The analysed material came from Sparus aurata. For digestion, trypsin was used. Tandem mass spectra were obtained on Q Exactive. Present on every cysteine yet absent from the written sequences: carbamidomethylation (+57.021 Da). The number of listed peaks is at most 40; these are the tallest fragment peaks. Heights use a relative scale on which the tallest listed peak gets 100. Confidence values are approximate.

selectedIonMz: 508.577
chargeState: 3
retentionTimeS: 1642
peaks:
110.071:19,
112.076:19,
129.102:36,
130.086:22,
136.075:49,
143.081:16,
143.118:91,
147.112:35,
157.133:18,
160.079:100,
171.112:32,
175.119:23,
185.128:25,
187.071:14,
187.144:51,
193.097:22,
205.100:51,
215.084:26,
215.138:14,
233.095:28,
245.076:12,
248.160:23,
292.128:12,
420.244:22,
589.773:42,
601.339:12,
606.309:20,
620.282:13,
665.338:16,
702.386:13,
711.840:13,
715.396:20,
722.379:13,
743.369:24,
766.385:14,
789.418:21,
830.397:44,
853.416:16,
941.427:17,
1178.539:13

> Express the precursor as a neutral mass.
1522.709 Da, i.e. (m/z − 1.00728) × 3.

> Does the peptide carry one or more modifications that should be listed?
No modification to report.

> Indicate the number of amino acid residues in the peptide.
It contains 14 residues.

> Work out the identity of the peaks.
y1: 147.112
y2: 248.160
y4: 420.244
y6: 606.309
y7: 743.369
y8: 830.397
y11: 1178.539
y11^2: 589.773
b2: 233.095
y1-H2O: 129.102
y1-NH3: 130.086
y9-NH3: 941.427
b2-H2O: 215.084
a2: 205.100
IG-CO internal: 143.118
IG internal: 171.112
AD internal: 187.071
TI-CO internal: 187.144
TI internal: 215.138
YQ internal: 292.128
Imm-H: 110.071
Imm-Y: 136.075

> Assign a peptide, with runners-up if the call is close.
MTIGYQSHADTATK
Assignment confidence: high, 99%

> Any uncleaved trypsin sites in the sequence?
No.